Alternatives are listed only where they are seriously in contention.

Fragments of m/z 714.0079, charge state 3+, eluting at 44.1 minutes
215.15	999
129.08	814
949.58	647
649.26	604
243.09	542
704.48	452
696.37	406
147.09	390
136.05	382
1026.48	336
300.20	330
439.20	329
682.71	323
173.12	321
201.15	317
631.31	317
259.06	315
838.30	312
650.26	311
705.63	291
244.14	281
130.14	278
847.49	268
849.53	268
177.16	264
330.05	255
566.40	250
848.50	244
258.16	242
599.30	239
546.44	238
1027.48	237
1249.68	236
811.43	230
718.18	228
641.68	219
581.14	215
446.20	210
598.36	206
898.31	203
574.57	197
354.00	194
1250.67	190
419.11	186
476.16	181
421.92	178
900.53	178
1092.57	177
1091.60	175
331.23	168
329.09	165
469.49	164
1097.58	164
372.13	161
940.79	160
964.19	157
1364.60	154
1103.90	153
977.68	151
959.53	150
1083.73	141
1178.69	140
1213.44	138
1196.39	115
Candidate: LEGFEEADASNEAKPLYEK (99%)
Modifications: none
Error: +0.5 ppm
Share of listed intensity explained: 47%
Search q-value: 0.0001
Measured neutral mass: 2139.002 Da
Stretches of unproven order: L1-E2, E5-A7, N11-E12, A13-K14, P15-L16, Y17-E18
What each peak is: a2 (215.15); y1-H2O (129.08); y17^2 (949.58); y5 (649.26); b2 (243.09); y1 (147.09); imm Y (136.05); b3 (300.20); y3 (439.20); y12^2 or b13^2 (682.71); y5-H2O (631.31); y5 iso1 (650.26); y15^2 (847.49); y7 (848.50); y2-H2O (258.16); y9^2 (546.44); y11 (1249.68); b8^2 (446.20); y11 iso1 (1250.67); y9 (1091.60); y12 (1364.60); y8-H2O (959.53); y10 (1178.69)

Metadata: Taxonomy: Xenopus laevis. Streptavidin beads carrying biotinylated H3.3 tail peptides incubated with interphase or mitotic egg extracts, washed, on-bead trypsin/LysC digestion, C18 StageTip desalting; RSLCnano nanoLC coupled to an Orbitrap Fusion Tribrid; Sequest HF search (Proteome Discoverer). The sample: material: egg extract; extract: biotinylated H3.3 N-terminal tail peptide pull-down, streptavidin beads. Digestion was done with trypsin. Fragmentation by HCD. Fragment masses are of low resolution, good to about 0.5 m/z.